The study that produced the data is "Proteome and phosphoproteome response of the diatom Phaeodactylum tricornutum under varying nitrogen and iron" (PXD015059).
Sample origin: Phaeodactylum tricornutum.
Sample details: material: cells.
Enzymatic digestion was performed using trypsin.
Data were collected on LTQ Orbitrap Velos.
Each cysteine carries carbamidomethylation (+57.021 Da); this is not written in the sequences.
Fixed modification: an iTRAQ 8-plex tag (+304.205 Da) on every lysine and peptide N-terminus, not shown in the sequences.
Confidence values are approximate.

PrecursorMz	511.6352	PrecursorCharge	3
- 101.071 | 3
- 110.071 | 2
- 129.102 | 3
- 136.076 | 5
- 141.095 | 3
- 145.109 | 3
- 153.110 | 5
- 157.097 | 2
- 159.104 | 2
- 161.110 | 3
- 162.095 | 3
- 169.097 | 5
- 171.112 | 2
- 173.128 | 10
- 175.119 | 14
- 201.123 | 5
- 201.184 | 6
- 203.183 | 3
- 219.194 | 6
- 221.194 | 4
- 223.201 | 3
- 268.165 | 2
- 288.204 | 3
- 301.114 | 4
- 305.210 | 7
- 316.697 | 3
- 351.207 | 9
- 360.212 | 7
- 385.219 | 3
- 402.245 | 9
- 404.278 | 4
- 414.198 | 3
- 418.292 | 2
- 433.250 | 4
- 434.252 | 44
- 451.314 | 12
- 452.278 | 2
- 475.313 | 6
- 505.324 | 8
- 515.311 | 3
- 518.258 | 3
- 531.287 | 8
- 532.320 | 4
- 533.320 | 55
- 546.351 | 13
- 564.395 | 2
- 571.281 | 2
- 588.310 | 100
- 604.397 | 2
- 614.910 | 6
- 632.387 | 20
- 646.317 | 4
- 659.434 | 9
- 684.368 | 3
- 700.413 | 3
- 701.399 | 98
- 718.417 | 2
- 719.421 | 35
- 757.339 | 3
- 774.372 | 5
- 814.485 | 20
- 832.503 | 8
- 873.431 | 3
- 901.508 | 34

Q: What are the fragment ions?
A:
175.119	y1 +R
288.204	y2 +I
402.245	y3 +N
531.287	y4 +E
588.310	y5 +G
701.399	y6 +L
351.207	y6(2+)
814.485	y7 +I
901.508	y8 +S
434.252	b1 +Q[+0.9840]
533.320	b2 +V
632.387	b3 +V
719.421	b4 +S
832.503	b5 +I
385.219	y3-NH3
571.281	y5-NH3
684.368	y6-NH3
515.311	b2-H2O
505.324	a2
604.397	a3
171.112	internal LG
173.128	internal SI-CO
201.123	internal SI
301.114	internal GEN
414.198	internal LGEN
305.210	intact tag

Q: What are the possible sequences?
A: Q[+0.9840]VVSILGENIR
Match probability: 99%
Other possibilities: none

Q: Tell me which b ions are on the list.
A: b1, b2, b3, b4 and b5.

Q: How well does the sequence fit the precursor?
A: The calculated m/z equals 511.6365; accordingly, the error equals -2.5 ppm.